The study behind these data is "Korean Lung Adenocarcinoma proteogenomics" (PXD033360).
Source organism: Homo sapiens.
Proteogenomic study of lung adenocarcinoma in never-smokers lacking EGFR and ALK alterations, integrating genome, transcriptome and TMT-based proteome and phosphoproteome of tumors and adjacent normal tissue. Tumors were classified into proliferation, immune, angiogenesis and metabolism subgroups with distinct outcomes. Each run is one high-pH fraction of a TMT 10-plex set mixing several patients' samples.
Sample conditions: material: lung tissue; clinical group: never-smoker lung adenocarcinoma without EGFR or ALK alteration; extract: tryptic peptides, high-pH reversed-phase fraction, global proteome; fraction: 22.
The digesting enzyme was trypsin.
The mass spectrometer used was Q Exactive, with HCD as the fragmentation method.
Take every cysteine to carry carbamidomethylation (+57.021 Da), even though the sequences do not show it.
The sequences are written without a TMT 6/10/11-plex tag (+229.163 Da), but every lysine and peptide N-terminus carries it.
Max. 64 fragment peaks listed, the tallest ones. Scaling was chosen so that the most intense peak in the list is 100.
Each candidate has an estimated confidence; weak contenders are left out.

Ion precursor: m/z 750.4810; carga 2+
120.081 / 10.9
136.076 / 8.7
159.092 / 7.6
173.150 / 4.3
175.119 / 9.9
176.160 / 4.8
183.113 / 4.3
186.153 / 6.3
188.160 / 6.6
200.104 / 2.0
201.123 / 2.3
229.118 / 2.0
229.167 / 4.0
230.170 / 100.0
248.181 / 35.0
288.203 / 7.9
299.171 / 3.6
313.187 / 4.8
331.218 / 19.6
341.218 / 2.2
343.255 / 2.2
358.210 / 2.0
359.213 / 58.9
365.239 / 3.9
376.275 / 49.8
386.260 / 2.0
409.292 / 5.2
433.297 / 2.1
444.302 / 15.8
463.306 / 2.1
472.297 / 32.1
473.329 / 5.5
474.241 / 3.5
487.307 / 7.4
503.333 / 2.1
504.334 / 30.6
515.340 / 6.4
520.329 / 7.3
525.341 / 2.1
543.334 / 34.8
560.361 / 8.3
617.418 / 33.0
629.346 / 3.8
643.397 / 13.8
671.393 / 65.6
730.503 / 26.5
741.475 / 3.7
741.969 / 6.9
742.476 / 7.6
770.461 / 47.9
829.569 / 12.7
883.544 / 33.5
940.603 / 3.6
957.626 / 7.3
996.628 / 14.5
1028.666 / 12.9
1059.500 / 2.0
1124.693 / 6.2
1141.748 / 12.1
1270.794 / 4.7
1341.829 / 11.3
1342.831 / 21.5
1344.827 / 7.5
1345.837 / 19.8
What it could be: {"ELAQVLLQK": "99%"}
PTMs: only the fixed ones
Theoretical neutral mass: 1498.9489 Da
Precursor error: -0.9 ppm
Bond coverage: 8 of 8
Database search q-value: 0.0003
Organism: Homo sapiens
Observed mass: 1498.947 Da
Stretches of unproven order: none
Assigned peaks: 230.17: cleaved tag, 671.39: b4, 359.21: b1, 376.28: y1, 770.46: b5, 543.33: b3, 883.54: b6, 617.42: y3, 472.30: b2, 504.33: y2, 730.50: y4, 331.22: a1, 444.30: a2, 996.63: b7, 643.40: a4, 1028.67: y7, 829.57: y5, 1141.75: y8, 742.48: precursor-NH3 2+ 13C, 487.31: y2-NH3, 957.63: y6, 741.97: precursor-NH3 2+, 515.34: a3, 1124.69: b8, 313.19: LAQ internal, 741.48: precursor-H2O 2+, 299.17: AQV internal, 940.60: y6-NH3, 341.22: QVL internal, 200.10: AQ internal